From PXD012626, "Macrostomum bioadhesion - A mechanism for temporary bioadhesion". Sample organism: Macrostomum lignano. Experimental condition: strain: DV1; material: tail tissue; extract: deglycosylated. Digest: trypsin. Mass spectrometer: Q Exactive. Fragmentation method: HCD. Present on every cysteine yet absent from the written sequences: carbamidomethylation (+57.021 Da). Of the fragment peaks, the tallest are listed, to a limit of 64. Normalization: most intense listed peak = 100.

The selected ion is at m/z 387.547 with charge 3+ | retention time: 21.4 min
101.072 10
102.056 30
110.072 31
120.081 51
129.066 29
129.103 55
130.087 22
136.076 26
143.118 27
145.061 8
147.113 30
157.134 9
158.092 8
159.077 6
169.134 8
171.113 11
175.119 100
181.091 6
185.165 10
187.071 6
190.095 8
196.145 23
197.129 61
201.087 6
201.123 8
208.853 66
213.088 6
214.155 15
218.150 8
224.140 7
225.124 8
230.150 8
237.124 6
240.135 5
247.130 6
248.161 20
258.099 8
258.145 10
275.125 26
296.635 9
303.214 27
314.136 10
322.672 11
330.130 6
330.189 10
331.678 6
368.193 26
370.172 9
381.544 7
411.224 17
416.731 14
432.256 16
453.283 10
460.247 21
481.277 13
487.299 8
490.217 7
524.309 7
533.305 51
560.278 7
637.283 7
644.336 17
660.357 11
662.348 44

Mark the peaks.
{"101.072": "a(1)", "102.056": "immonium E", "158.092": "y(1)-NH3", "175.119": "y(1)", "214.155": "a(2)", "224.140": "b(2)-H2O", "225.124": "b(2)-NH3", "240.135": "ISG-H2O internal", "258.145": "ISG internal", "303.214": "y(2)", "322.672": "y(5)-H2O++", "331.678": "y(5)++", "368.193": "b(4)-H2O", "381.544": "prec-H2O+++", "416.731": "y(7)++", "432.256": "y(3)", "460.247": "y(8)++", "481.277": "b(5)-H2O", "533.305": "y(4)", "644.336": "y(5)-H2O", "662.348": "y(5)"}

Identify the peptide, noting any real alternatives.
{"QISGLETEKR": "99%"}
Further peaks fit a co-eluting peptide: HHSQFIYTK (3+), giving y(1) 147.113, y(2) 248.161, b(2) 275.125, y(3) 411.224, b(4) 490.217, y(4) 524.309, b(5) 637.283